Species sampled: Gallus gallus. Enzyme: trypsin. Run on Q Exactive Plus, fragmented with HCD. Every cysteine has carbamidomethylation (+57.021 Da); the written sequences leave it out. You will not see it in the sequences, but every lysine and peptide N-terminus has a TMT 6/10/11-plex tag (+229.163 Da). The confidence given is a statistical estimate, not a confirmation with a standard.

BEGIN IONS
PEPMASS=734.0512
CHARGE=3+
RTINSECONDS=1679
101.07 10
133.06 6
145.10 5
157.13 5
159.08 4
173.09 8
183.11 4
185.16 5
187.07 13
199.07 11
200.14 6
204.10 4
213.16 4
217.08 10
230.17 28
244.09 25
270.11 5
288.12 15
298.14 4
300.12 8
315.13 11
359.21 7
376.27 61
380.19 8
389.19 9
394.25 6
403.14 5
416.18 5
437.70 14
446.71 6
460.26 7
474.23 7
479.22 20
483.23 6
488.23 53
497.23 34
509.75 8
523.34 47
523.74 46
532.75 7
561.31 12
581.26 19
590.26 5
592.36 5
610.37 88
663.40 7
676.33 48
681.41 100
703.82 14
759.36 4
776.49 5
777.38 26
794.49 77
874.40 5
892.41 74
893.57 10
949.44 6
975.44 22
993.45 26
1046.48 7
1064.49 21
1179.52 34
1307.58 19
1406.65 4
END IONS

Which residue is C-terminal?
Lysine (K)

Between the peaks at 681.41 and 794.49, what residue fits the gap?
The match is leucine or isoleucine (L/I): gap 113.08, residue mass 113.08.

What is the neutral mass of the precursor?
2199.132 Da = 3 × (m/z − 1.00728).

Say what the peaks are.
| m/z | ion |
|---|---|
| 376.27 | y1 +K |
| 523.34 | y2 +F |
| 610.37 | y3 +S |
| 681.41 | y4 +A |
| 794.49 | y5 +I |
| 893.57 | y6 +V |
| 359.21 | b1 +E |
| 460.26 | b2 +T |
| 561.31 | b3 +T |
| 676.33 | b4 +D |
| 777.38 | b5 +T |
| 892.41 | b6 +D |
| 993.45 | b7 +T |
| 1064.49 | b8 +A |
| 1179.52 | b9 +D |
| 1307.58 | b10 +Q |
| 1406.65 | b11 +V |
| 592.36 | y3-H2O |
| 663.40 | y4-H2O |
| 776.49 | y5-H2O |
| 759.36 | b5-H2O |
| 874.40 | b6-H2O |
| 975.44 | b7-H2O |
| 1046.48 | b8-H2O |
| 145.10 | int(TA-CO) |
| 159.08 | int(AS) |
| 173.09 | int(TA) |
| 185.16 | int(VI-CO) |
| 187.07 | int(AD) |
| 199.07 | int(TD-H2O) |
| 213.16 | int(VI) |
| 217.08 | int(TD) |
| 244.09 | int(DQ) |
| 270.11 | int(DTA-H2O) |
| 288.12 | int(DTA) |
| 315.13 | int(ADQ) |
| 403.14 | int(DTAD) |
| 416.18 | int(TADQ) |
| 101.07 | imm. Q |
| 230.17 | intact tag |

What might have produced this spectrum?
{"ETTDTDTADQVIASFK": 0.99}